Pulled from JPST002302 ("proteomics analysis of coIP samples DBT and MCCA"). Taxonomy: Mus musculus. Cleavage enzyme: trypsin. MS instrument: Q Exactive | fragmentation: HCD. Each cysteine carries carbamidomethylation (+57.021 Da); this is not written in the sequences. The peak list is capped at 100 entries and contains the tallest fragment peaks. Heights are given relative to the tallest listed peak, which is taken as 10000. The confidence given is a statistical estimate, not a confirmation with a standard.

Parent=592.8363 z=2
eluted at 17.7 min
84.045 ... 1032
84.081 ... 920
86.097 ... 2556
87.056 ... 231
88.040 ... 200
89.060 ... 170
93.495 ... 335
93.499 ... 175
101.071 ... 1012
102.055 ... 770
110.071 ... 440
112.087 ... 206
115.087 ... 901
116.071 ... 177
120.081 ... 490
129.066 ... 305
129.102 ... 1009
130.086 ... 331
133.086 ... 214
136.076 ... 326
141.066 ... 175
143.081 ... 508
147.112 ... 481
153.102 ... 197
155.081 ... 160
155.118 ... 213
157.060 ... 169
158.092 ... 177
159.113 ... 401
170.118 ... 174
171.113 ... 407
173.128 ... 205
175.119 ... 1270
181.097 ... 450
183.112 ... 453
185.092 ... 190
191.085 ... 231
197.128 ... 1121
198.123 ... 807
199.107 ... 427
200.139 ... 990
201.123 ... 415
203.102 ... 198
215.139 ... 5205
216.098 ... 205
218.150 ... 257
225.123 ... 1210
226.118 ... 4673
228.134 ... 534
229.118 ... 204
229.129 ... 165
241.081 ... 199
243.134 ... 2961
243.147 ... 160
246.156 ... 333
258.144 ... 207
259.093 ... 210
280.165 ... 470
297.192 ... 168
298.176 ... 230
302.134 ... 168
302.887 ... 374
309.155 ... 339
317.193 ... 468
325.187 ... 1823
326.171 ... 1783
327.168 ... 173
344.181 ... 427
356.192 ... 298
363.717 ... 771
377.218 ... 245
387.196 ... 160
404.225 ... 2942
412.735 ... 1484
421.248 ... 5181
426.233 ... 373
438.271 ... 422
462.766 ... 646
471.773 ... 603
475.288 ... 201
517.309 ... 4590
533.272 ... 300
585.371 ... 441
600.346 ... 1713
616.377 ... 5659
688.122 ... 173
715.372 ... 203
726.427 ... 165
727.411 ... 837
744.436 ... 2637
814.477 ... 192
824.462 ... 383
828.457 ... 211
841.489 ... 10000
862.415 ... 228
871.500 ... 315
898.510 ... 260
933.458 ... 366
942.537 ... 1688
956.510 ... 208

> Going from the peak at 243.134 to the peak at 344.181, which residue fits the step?
The gap is 101.047, which matches threonine (T), residue mass 101.048.

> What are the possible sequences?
{"ELTPQVISAAR": "99%"}

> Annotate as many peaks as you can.
175.12  y1
246.16  y2
317.19  y3
404.23  y4
517.31  y5
616.38  y6
744.44  y7
841.49  y8
421.25  y8²⁺
942.54  y9
471.77  y9²⁺
243.13  b2
344.18  b3
158.09  y1-NH3
229.13  y2-NH3
387.20  y4-NH3
726.43  y7-H2O
727.41  y7-NH3
363.72  y7-H2O²⁺
824.46  y8-NH3
412.74  y8-NH3²⁺
462.77  y9-H2O²⁺
225.12  b2-H2O
326.17  b3-H2O
102.06  a1
215.14  a2
115.09  internal AA-CO
143.08  internal AA
171.11  internal TP-CO
173.13  internal IS-CO
181.10  internal TP-H2O
183.11  internal IS-H2O
198.12  internal PQ-CO
199.11  internal TP
200.14  internal QV-CO
201.12  internal IS
226.12  internal PQ
228.13  internal QV
309.16  internal TPQ-H2O
325.19  internal PQV
327.17  internal TPQ
426.23  internal TPQV
438.27  internal PQVI
84.05  E-H2O immonium
86.10  L/I immonium
101.07  Q immonium
112.09  R-NH3 immonium
Probably mixed in: VSDLTTNLAEEEEKAK (3+, m/z 592.97): y1 147.11, y2 218.15, b3 302.13, y4 475.29, y7 862.42, y8 933.46